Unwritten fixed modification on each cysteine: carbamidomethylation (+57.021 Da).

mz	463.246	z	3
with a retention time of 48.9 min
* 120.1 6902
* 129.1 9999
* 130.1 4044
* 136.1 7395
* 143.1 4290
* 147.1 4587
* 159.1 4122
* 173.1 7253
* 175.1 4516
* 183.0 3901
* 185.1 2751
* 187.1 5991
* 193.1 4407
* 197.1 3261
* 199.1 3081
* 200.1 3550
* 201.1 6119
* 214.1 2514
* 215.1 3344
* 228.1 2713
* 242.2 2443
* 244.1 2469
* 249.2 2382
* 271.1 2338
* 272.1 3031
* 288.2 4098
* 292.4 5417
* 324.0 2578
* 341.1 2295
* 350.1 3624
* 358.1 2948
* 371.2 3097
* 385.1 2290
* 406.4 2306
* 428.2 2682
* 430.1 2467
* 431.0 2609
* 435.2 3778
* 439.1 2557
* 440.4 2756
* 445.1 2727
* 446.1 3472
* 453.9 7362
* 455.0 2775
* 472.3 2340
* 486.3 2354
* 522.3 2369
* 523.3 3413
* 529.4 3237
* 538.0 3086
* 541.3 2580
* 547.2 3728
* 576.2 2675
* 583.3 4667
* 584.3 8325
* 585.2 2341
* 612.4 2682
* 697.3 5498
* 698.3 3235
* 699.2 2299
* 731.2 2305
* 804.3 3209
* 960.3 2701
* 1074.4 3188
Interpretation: ITVNGVDLHYEK - confident
Modified residues: none
Chemical formula: C62H98N16O20
Explained intensity: 30%
Backbone bonds with an ion: 8 of 11
Source protein: AB hydrolase-1 domain-containing protein (A0A913Y7G4)
Organism: Exaiptasia diaphana
Observed mass: 1386.716 Da
Order taken from the database: I1-T2, G5-V6, Y10-E11
Peak labels: {"y1-H2O": 129.1, "imm Y": 136.1, "y1": 147.1, "a2": 187.1, "b2": 215.1, "b7-H2O 2+": 341.1, "b7 2+": 350.1, "b4": 428.2, "y3": 439.1, "y9 2+": 538.0, "y4": 576.2, "b6": 584.3, "b6 iso1": 585.2, "b11-H2O 2+": 612.4, "y6": 804.3, "y8": 960.3, "y9": 1074.4}

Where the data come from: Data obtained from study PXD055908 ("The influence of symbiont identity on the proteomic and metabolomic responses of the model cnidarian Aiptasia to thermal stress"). Organism of origin: Exaiptasia diaphana. Experimental condition: material: host tissue fraction (symbionts removed). Cleavage enzyme: trypsin. The instrument was Orbitrap Fusion Lumos, and the fragmentation method was HCD. Fragment m/z values are accurate only to about 0.5.